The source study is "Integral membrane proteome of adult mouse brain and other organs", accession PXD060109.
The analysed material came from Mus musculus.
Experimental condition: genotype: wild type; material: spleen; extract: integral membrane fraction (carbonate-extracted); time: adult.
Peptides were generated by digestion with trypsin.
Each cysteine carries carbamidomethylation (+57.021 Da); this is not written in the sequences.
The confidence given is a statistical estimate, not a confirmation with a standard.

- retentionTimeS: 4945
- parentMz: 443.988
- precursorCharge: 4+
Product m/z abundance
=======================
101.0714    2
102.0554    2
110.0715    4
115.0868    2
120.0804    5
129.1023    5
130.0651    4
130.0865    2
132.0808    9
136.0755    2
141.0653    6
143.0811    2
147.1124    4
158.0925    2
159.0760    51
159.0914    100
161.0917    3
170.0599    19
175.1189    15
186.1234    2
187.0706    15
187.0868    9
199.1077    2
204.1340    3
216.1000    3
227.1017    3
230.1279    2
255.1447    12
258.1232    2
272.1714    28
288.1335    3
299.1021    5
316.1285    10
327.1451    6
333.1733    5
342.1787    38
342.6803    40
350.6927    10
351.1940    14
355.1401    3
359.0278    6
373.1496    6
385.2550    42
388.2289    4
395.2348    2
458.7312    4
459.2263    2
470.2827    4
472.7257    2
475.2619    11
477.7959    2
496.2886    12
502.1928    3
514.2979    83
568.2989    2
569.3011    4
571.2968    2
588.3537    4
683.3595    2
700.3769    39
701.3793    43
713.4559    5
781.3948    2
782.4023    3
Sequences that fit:
1. DAHKESYILQISNVR, highly likely
Mods: none | Calculated monoisotopic mass: 1771.9217 Da | Intensity explained: 15% | Bonds covered: 5 of 14 | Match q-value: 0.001 | Source protein: Erythroid membrane-associated protein (Ermap, Q9JLN5) | Residues whose order the peaks leave open: D1-A2, H3-I8, L9-I11, N13-V14
Fragment matches: 175.12 y1 | 388.23 y3 | 475.26 y4 | 187.07 b2 | 472.73 b8 2+ | 158.09 y1-NH3 | 159.08 a2 | 101.07 immonium Q | 102.06 immonium E | 110.07 immonium H | 136.08 immonium Y
Likely interfering peptide: DAWEIPR, 2+, precursor 443.72. Ions: 272.17 y2 | 373.15 b3 | 385.26 y3 | 502.19 b4 | 514.30 y4 | 700.38 y5